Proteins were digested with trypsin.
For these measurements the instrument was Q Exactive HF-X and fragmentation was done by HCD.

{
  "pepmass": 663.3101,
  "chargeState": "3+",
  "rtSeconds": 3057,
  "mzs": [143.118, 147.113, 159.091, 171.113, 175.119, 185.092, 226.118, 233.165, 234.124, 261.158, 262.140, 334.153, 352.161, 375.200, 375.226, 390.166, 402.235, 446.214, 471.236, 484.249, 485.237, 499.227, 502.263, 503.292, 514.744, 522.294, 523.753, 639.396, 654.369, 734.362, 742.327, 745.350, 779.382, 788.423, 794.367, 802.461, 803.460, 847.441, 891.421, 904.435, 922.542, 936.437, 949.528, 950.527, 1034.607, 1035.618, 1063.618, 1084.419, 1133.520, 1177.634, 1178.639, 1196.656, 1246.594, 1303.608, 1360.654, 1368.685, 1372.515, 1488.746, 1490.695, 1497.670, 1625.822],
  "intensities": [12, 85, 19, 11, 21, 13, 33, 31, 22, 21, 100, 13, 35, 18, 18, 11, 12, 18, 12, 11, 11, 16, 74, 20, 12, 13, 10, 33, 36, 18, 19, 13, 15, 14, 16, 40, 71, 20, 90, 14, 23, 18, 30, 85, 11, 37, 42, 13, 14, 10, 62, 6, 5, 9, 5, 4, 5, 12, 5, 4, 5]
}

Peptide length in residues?
18 residues.

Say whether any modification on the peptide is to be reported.
No, none to report.

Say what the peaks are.
y(1) = 147.113, y(2) = 261.158, y(4) = 375.200, y(5) = 503.292, y(8) = 788.423, y(11) = 1133.520, y(12) = 1246.594, y(13) = 1303.608, y(14)++ = 745.350, b(3) = 352.161, b(4) = 499.227, b(6) = 742.327, b(3)-H2O = 334.153, a(4) = 471.236, W immonium = 159.091

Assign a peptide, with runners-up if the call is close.
VDHFWGLDDDGDLKGGNK (99%)

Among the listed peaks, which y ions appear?
y1, y2, y4, y5, y8, y11, y12, y13 and y14.